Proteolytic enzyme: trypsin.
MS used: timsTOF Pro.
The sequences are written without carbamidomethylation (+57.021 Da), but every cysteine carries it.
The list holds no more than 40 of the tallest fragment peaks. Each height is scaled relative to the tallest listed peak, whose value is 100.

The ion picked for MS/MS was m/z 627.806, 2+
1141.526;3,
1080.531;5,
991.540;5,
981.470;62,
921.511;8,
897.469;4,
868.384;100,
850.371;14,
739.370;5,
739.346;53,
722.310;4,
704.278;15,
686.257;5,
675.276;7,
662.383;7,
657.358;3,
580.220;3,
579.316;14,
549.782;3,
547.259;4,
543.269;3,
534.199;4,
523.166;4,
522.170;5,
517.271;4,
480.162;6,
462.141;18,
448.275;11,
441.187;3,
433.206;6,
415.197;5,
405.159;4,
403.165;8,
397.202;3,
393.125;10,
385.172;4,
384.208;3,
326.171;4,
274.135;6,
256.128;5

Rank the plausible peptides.
SSVIECMTSIK
Chance of being right: 99%

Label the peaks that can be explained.
256.128	b3-H2O
274.135	b3
393.125	internal CMT
403.165	internal IEC
448.275	y4
522.170	internal ECMT
534.199	internal IECM
579.316	y5
722.310	y6-NH3
739.346	y6
850.371	y7-H2O
868.384	y7
981.470	y8
1080.531	y9

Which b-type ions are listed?
b3.

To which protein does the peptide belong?
Serotransferrin (A0A8C2E4X8, Cyprinus carpio), residues 61 to 71; it is shared, with other genes numbering 6.

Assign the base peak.
The m/z 868.384 peak is y7, meaning the last 7 residues (ECMTSIK), charge 1+.

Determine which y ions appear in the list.
y4, y5, y6, y7, y8 and y9.